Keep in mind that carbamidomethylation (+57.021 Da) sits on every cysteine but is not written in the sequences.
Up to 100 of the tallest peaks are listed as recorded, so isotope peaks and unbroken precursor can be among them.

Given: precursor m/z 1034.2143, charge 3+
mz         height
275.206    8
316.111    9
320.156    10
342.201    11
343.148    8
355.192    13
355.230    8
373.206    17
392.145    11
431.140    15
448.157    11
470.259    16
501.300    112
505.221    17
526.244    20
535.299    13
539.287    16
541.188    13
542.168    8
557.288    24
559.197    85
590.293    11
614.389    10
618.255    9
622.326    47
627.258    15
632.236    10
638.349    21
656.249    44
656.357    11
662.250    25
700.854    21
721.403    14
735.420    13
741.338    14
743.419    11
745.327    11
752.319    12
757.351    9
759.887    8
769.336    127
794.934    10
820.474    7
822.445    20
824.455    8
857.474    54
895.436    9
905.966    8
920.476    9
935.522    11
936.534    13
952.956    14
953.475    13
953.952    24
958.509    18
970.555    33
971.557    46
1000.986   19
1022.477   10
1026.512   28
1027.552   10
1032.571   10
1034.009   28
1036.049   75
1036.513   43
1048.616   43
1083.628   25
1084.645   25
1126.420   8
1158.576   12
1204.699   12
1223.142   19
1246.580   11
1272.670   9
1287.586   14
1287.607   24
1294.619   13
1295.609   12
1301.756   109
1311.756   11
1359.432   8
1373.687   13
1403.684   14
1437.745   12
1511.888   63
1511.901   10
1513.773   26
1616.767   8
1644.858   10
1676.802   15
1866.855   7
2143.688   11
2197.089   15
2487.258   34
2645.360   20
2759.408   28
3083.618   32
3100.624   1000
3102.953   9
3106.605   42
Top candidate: DILNTVADRCEILFEDLLLNEIPEKK
P(correct): 99%
Runners-up: none close
Modified residues: only the fixed ones; Calculated monoisotopic mass: 3099.6162 Da; Explained intensity: 51%; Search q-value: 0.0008; Protein's organism: Mus musculus; Observed mass: 3099.621 Da; Order not fixed by the main ion series: D1-L3, A7-C10, F14-E15, P23-E24
Interpreted peaks:
275.21: y2
342.20: b3
501.30: y4
539.29: b5-H2O
557.29: b5
614.39: y5
638.35: b6-H2O
656.36: b6
700.85: b12 2+
743.42: y6
857.47: y7
895.44: b15 2+
920.48: y23 3+
952.96: b16 2+
970.56: y8
1000.99: b17-NH3 2+
1083.63: y9
1158.58: b10
1223.14: y20 2+
1272.67: y21 2+
1287.61: b11
1311.76: y11
1513.77: b13
2487.26: b21
2645.36: y22
2759.41: y23
3100.62: precursor

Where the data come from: Source organism: Mus musculus. Sperm lysed in 8 M urea with protease inhibitors, sonicated, BCA-quantified, trypsin-digested, TMT-labelled; UPLC coupled to timsTOF Pro; MaxQuant search against UniProt mouse. The sample: material: sperm from caudal epididymis; time: 8 weeks old; multiplexed genotypes: Tmem232 knockout and wild type. Peptides were generated by digestion with trypsin. The data come from timsTOF Pro. Fragments with a clear isotope pattern were recalculated as singly charged ions.